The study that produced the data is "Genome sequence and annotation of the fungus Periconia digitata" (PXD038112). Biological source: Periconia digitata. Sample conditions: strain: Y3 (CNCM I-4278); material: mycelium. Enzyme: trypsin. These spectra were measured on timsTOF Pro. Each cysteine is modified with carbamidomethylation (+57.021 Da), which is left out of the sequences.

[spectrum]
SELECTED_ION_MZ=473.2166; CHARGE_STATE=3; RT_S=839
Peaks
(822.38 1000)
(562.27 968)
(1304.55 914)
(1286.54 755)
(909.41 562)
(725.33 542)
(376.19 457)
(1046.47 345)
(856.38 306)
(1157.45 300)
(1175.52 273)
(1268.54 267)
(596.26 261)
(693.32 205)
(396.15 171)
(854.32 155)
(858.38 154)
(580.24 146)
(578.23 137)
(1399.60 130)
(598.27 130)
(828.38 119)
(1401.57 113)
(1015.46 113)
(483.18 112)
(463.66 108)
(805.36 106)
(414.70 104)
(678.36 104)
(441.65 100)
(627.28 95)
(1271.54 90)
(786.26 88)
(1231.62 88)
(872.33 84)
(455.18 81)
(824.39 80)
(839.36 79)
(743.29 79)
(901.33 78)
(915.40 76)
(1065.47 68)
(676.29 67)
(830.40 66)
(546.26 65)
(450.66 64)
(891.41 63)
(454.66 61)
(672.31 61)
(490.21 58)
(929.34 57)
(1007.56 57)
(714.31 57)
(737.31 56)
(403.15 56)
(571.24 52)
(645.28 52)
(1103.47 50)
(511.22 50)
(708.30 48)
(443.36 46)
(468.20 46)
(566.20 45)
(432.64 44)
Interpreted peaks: 376.19 -> y3 +NSR; 562.27 -> y4 +W; 725.33 -> y5 +Y; 822.38 -> y6 +P; 909.41 -> y7 +S; 1046.47 -> y8 +H; 1175.52 -> y9 +E; 1304.55 -> y10 +E; 596.26 -> b5; 693.32 -> b6 +P; 856.38 -> b7 +Y; 708.30 -> y5-NH3; 805.36 -> y6-NH3; 891.41 -> y7-H2O; 1286.54 -> y10-H2O; 828.38 -> a7; 483.18 -> int EEHS
Potential peptides:
  LEEHSPYWNSR | very strong, 99%
Formula: C63H88N18O20 | Cleavages seen: 8 of 10 | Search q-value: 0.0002 | Protein's organism: Periconia digitata | Neutral mass: 1416.628 Da | Residues whose order the peaks leave open: N9-R11